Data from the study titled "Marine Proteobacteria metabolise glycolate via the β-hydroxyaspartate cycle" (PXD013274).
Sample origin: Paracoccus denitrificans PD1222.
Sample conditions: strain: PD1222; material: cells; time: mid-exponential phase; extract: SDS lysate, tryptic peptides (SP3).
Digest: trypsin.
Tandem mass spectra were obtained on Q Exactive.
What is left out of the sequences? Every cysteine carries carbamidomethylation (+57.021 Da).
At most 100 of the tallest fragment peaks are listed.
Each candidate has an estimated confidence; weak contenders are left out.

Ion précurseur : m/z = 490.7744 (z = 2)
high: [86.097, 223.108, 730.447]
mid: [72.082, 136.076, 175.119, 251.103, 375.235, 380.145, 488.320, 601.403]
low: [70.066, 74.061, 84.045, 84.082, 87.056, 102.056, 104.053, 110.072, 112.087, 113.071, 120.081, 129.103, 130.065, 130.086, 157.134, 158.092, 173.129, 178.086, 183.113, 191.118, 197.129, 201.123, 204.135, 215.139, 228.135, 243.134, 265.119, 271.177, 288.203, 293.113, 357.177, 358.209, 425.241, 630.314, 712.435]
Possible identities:
1. SYEIISIR	high, 99%
Modified residues: none
Elemental formula: C44H73N11O14
Calculated mass: 979.5338 Da
Precursor error: +0.4 ppm
Matched intensity: 81%
Bonds covered: 6 of 7
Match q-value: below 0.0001
Protein match: Transcription elongation factor GreA (greA, A1AZ46)
Residues: 147-154
Organism: Paracoccus denitrificans
Stretches of unproven order: S1-Y2
Marked peaks: {"84.045": "imm(E-H2O)", "86.097": "imm(L/I)", "102.056": "imm(E)", "112.087": "imm(R-NH3)", "136.076": "imm(Y)", "158.092": "y(1)-NH3", "173.129": "IS-CO internal", "175.119": "y(1)", "183.113": "IS-H2O internal", "201.123": "IS internal", "215.139": "EI-CO internal", "223.108": "a(2)", "243.134": "EI internal", "251.103": "b(2)", "265.119": "YE-CO internal", "271.177": "y(2)-NH3", "288.203": "y(2)", "293.113": "YE internal", "358.209": "y(3)-NH3", "375.235": "y(3)", "380.145": "b(3)", "488.320": "y(4)", "601.403": "y(5)", "712.435": "y(6)-H2O", "730.447": "y(6)"}